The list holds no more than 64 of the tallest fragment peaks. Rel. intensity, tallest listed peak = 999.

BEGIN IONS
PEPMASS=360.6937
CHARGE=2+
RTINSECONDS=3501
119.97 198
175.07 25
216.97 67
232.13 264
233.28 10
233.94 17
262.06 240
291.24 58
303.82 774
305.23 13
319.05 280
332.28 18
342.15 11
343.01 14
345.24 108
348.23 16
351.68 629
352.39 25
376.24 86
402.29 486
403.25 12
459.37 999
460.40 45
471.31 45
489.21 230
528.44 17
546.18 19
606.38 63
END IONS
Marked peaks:
119.97 → imm(F)
175.07 → y1
232.13 → y2
262.06 → b3
291.24 → a4
303.82 → y6²⁺
319.05 → b4
345.24 → y3
351.68 → p-H2O²⁺
376.24 → b5
402.29 → y4
403.25 → y4 M+1
459.37 → y5
460.40 → y5 M+1
471.31 → b6-H2O
489.21 → b6
606.38 → y6
Potential peptides:
#1 GGFGGLGR: near certain, 99%
PTMs: none | Chemical formula: C31H49N11O9 | Precursor error: +1.9 ppm | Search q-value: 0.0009 | Protein: Major ampullate spidroin 3B variant 3 (MaSp3B3, A0A8X6WIM3) | Residues the ladder does not order: none

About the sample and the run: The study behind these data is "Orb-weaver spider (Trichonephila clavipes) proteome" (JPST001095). Organism(s): Trichonephila clavipes. Experimental condition: material: dragline silk. Proteins were subjected to digestion with trypsin. Analysis was carried out on LTQ Orbitrap. Fragments were measured at unit resolution, so match them within 0.5 m/z.